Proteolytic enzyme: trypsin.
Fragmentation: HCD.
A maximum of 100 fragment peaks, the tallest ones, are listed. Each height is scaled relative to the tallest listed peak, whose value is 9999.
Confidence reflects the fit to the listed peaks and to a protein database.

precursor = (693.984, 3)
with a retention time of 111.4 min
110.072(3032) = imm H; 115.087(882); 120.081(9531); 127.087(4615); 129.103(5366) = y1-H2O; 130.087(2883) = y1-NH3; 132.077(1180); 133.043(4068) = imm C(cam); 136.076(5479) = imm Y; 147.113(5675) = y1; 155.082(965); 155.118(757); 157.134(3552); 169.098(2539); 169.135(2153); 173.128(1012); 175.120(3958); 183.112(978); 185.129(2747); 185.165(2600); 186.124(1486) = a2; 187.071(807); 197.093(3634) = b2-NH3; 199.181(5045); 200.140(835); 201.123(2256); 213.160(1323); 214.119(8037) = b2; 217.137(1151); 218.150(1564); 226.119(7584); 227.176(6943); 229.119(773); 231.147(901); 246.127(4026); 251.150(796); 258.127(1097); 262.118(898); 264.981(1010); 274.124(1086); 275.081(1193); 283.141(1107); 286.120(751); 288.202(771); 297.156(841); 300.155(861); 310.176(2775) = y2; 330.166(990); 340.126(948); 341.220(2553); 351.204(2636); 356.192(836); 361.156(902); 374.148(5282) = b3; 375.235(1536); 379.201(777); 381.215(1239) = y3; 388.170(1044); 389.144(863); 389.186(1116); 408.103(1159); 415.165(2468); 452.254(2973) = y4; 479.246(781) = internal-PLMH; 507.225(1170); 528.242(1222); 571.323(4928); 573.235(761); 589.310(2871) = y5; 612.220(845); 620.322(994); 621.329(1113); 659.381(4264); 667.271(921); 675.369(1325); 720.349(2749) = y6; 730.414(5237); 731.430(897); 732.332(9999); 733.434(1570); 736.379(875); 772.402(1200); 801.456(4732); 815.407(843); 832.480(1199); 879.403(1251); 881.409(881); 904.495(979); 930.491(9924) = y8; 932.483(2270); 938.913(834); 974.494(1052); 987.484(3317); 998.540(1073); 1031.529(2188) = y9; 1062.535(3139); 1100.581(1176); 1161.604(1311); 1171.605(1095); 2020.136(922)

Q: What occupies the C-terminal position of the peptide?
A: K = lysine.

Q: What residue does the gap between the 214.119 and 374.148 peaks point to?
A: The interval measures 160.029 and matches cysteine (C) with carbamidomethylation, residue mass 160.031.

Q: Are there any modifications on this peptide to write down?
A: Yes, the peptide carries carbamidomethylation on C3 and oxidation on M9.

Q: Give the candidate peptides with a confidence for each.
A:
1) VNC(+57.02)LDENGM(+15.99)TPLMHAAYK 0.99